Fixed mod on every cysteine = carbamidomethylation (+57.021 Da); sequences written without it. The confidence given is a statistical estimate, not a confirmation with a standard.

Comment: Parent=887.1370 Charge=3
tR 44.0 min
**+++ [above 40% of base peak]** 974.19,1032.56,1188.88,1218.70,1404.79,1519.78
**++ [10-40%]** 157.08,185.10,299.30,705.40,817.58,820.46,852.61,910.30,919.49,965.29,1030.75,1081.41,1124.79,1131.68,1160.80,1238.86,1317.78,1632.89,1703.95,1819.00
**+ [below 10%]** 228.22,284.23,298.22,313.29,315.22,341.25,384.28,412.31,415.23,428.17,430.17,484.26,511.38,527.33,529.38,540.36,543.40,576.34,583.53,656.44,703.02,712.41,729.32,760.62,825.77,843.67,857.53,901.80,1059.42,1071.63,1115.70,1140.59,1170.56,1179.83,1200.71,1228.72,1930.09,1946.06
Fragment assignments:
576.34: y4
705.40: y5 +E
820.46: y6 +D
919.49: y7 +V
1032.56: y8 +L
1131.68: y9 +V
1218.70: y10 +S
1317.78: y11 +V
1404.79: y12 +S
703.02: y12^2+
1519.78: y13 +D
760.62: y13^2+
1632.89: y14 +L
1703.95: y15 +A
852.61: y15^2+
1819.00: y16 +D
910.30: y16^2+
974.19: y17^2+ +Q
1030.75: y18^2+ +L
1081.41: y19^2+ +T
1124.79: y20^2+ +S
1188.88: y22^2+ +GA
825.77: y23^3+ +V
185.10: b2 +AI
284.23: b3 +V
341.25: b4 +G
412.31: b5 +A
1140.59: b12
1200.71: y10-H2O
843.67: y15-H2O^2+
1930.09: y17-NH3
965.29: y17-H2O^2+
1115.70: y20-H2O^2+
1179.83: y22-H2O^2+
712.41: b15-H2O^2+
313.29: a4
384.28: a5
157.08: a2 or y1-H2O
Top hit: AIVGASTLQDALDSVSVLVDECKIR
Assignment confidence: very high
Close rivals: none in contention
Modified residues: only the fixed ones | Elemental formula: C113H195N31O40S | Monoisotopic mass: 2658.3898 Da | Precursor mass error: -0.2 ppm | Bond coverage: 20 of 24 | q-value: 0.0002 | Order not fixed by the main ion series: A1-I2, C22-R25

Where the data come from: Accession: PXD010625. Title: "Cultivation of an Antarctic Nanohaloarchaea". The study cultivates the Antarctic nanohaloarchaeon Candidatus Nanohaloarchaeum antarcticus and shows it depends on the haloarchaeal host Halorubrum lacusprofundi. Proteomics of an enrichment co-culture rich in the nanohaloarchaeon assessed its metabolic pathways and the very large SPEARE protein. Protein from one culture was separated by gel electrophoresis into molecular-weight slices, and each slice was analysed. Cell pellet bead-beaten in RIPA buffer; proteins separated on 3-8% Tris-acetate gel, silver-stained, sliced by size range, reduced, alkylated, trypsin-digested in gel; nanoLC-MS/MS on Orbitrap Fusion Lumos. Sample conditions: run type: fraction series; organism: Candidatus Nanohaloarchaeum antarcticus with Halorubrum lacusprofundi (enrichment co-culture); material: cells (whole cell protein extract); extract: SDS-PAGE gel slice, in-gel trypsin digest; fraction: gel slice below 52 kDa. Protease for the digest: trypsin. Spectra from Orbitrap Fusion Lumos. Expect fragment mass errors of up to 0.5 m/z.